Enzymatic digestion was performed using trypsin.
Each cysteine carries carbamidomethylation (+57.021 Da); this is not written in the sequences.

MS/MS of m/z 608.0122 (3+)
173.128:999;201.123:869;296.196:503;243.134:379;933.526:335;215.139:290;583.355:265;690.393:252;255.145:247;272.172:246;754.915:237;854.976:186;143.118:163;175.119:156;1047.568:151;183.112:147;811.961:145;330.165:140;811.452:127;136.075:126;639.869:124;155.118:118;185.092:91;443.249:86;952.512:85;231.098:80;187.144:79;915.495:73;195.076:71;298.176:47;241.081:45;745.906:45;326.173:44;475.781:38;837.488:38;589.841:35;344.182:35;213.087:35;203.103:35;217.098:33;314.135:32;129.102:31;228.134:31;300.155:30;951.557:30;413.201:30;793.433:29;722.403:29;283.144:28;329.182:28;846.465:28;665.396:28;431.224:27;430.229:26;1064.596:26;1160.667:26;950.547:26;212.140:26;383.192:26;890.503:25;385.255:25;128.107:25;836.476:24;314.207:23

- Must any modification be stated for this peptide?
  No.

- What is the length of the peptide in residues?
  Residue count: 16.

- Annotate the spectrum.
  175.12 = y_1 +R; 272.17 = y_2 +P; 385.26 = y_3 +I; 583.36 = y_5 +PT; 950.55 = y_8 +PNR; 475.78 = y_8++; 1064.60 = y_9 +N; 639.87 = y_11++ +TL; 690.39 = y_12++ +T; 754.92 = y_13++ +E; 811.45 = y_14++ +L; 854.98 = y_15++ +S; 201.12 = b_2 +LS; 314.21 = b_3 +L; 443.25 = b_4 +E; 255.15 = y_2-NH3; 836.48 = y_7-NH3; 933.53 = y_8-NH3; 1047.57 = y_9-NH3; 1160.67 = y_10-NH3; 745.91 = y_13-H2O++; 846.47 = y_15-NH3++; 183.11 = b_2-H2O; 296.20 = b_3-H2O; 952.51 = b_9-NH3; 173.13 = a_2; 185.09 = int(TT-H2O); 187.14 = int(TL-CO); 203.10 = int(TT); 213.09 = int(ET-H2O); 215.14 = int(TL); 228.13 = int(LN); 231.10 = int(ET); 243.13 = int(LE); 326.17 = int(LET-H2O); 329.18 = int(TLN); 330.17 = int(SLE); 344.18 = int(LET); 430.23 = int(TTLN); 811.96 = y_14++ 13C; 951.56 = y_8 13C

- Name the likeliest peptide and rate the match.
  LSLETTLNPNRPTIPR
Certainty: high, 99%

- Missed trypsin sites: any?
  No site was missed.

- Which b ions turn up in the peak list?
  b2, b3 and b4.